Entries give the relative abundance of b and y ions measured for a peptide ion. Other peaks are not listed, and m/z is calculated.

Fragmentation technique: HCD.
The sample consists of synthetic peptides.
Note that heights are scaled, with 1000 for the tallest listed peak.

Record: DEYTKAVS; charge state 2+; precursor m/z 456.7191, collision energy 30
106.050|510 (y1)
205.118|100 (y2)
245.077|1000 (b2)
334.684|80 (y6²⁺)
404.198|30 (b7²⁺)
404.250|230 (y4)
408.140|60 (b3)
505.298|560 (y5)
509.188|80 (b4)
637.283|90 (b5)
668.361|850 (y6)
708.320|370 (b6)
807.388|190 (b7)

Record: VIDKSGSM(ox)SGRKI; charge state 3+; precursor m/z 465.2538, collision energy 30
132.102|10 (y1)
213.160|90 (b2)
328.187|20 (b3)
354.197|10 (y6²⁺)
426.224|20 (y8²⁺)
469.740|90 (y9²⁺)
473.319|20 (y4)
533.787|210 (y10²⁺)
560.352|80 (y5)
591.301|1000 (y11²⁺)
631.830|10 (b12²⁺)
647.843|490 (y12²⁺)
707.387|20 (y6)
851.440|40 (y8)
938.472|100 (y9)

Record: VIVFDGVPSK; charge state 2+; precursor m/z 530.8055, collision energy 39
147.113|110 (y1)
213.160|320 (b2)
234.145|160 (y2)
312.228|20 (b3)
331.198|1000 (y3)
430.266|20 (y4)
487.287|70 (y5)
602.314|60 (y6)
749.383|80 (y7)
848.451|60 (y8)